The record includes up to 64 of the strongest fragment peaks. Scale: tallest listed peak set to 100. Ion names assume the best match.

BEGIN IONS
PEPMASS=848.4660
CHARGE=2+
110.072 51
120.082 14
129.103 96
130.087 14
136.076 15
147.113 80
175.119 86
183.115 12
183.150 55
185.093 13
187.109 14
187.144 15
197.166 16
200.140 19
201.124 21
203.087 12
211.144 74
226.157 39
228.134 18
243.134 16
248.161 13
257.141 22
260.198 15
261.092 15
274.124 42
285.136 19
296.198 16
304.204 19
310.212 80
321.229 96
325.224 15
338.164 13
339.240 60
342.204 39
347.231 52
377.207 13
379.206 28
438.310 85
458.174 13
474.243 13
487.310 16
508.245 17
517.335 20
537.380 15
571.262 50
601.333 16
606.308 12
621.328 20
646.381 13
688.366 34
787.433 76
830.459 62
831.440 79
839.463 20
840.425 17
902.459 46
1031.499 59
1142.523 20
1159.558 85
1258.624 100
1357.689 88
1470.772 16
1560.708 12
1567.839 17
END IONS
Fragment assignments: y1 = 175.119 | internal SL-H2O = 183.115 | internal PI-CO = 183.150 | internal SP = 185.093 | internal VS = 187.109 | internal VQ-CO = 200.140 | internal SL = 201.124 | internal PI = 211.144 | b2 = 226.157 | internal VQ = 228.134 | internal LE = 243.134 | internal PIV = 310.212 | b3-H2O = 321.229 | b3 = 339.240 | b4 = 438.310 | b5 = 537.380 | y5 = 601.333 | y6 = 688.366 | y7 = 787.433 | prec-H2O^2 = 839.463 | y8 = 902.459 | y9 = 1031.499 | y10-NH3 = 1142.523 | y10 = 1159.558 | y11 = 1258.624 | y12 = 1357.689 | y13 = 1470.772 | y14 = 1567.839
Shortlist: {"KPIVVQEDVSPSLER": "99%"}
Modifications: none; Monoisotopic mass: 1694.9203 Da; Intensity explained: 57%; Bonds covered: 11 of 14; From protein: CCR4-Not complex 3'-5'-exoribonuclease subunit Ccr4 (ccr4, Q9C2R2); Residues: 380-394; Organism: Neurospora crassa; Measured neutral mass: 1694.917 Da; Order not shown by the fragments: P11-E14

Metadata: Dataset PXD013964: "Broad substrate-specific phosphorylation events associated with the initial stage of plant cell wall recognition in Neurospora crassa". The origin of the sample is Neurospora crassa. The peptides come from proteins digested with trypsin. Instrument for these spectra: Q Exactive.